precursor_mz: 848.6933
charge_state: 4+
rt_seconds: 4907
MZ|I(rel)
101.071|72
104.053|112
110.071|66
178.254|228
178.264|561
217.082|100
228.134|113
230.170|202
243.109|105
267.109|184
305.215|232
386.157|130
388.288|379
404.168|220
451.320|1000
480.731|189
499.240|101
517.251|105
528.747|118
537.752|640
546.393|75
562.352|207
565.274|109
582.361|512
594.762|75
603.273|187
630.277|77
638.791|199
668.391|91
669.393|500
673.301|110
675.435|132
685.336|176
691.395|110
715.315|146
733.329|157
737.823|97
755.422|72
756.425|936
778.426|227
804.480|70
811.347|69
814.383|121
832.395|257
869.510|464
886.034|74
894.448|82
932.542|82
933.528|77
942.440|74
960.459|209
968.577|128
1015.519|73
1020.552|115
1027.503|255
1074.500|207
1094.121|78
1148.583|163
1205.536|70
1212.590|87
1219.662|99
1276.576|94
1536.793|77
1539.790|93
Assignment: EHHLSEVQNMASEEK(+304.21)LEQVLSSMK(+304.21), almost certain
PTMs: a TMTpro tag on K15 and a TMTpro tag on K24
Chemical formula: C132[13C]14H241N35[15N]4O48S2
Cleavages seen: 17 of 23
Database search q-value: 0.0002
Protein's organism: Mus musculus
Order not shown by the fragments: E1-H2, S5-E6, S12-E14, L16-Q18
Interpreted peaks:
101.071 → immonium Q
104.053 → immonium M
110.071 → immonium H
217.082 → int(SE)
228.134 → int(VQ)
243.109 → int(QN)
267.109 → b(2)
305.215 → intact tag
386.157 → b(3)-H2O
404.168 → b(3)
451.320 → y(1)
480.731 → b(8)++
499.240 → b(4)-H2O
517.251 → b(4)
528.747 → b(9)-H2O++
537.752 → b(9)++
546.393 → int(K(+304.21)L)
562.352 → int(EK(+304.21))
582.361 → y(2)
594.762 → b(10)-NH3++
603.273 → b(10)++
630.277 → b(11)-NH3++
638.791 → b(11)++
669.393 → y(3)
673.301 → b(12)-H2O++
675.435 → int(EK(+304.21)L)
685.336 → b(15)+++
691.395 → int(EEK(+304.21))
715.315 → b(6)-H2O
733.329 → b(6)
737.823 → b(13)-H2O++
756.425 → y(4)
778.426 → int(SEEK(+304.21))
804.480 → int(EEK(+304.21)L)
811.347 → b(14)++
814.383 → b(7)-H2O
832.395 → b(7)
869.510 → y(5)
886.034 → y(10)++
942.440 → b(8)-H2O
960.459 → b(8)
968.577 → y(6)
1027.503 → b(15)++
1074.500 → b(9)
1094.121 → y(14)++
1205.536 → b(10)
1212.590 → b(18)++
1276.576 → b(11)

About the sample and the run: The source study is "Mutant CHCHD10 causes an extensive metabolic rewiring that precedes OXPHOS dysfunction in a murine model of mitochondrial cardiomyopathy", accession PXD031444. The sample was prepared from Mus musculus. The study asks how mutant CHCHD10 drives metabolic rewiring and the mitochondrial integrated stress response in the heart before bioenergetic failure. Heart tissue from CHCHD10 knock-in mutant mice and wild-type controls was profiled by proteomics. The sample: material: heart. The sample was digested using trypsin. Spectra from Orbitrap Fusion Lumos, fragmentation method HCD.